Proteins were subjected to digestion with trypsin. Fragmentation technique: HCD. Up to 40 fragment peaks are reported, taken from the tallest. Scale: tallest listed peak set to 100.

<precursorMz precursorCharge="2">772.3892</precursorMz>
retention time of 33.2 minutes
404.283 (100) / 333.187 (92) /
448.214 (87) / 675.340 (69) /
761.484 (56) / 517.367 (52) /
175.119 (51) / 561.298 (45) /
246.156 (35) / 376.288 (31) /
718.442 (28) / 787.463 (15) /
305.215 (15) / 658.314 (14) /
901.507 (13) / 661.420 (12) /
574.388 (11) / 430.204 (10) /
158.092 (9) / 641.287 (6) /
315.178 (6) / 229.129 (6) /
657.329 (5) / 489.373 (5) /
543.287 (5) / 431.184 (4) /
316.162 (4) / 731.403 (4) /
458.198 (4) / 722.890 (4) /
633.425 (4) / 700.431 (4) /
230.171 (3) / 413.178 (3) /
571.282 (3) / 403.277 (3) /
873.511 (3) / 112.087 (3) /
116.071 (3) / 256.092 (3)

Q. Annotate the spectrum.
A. 175.12: y1; 246.16: y2; 333.19: y3; 448.21: y4; 561.30: y5; 675.34: y6; 404.28: b1; 517.37: b2; 574.39: b3; 661.42: b4; 718.44: b5; 158.09: y1-NH3; 229.13: y2-NH3; 315.18: y3-H2O; 316.16: y3-NH3; 430.20: y4-H2O; 431.18: y4-NH3; 543.29: y5-H2O; 657.33: y6-H2O; 658.31: y6-NH3; 700.43: b5-H2O; 376.29: a1; 489.37: a2; 633.43: a4; 112.09: R-NH3 immonium; 305.22: cleaved tag

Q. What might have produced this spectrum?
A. [TMTpro]-VIGSGC[Trioxidation]NLDSAR, probability 0.90

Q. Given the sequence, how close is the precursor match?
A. With a calculated m/z of 772.3889, the error comes to +0.4 ppm.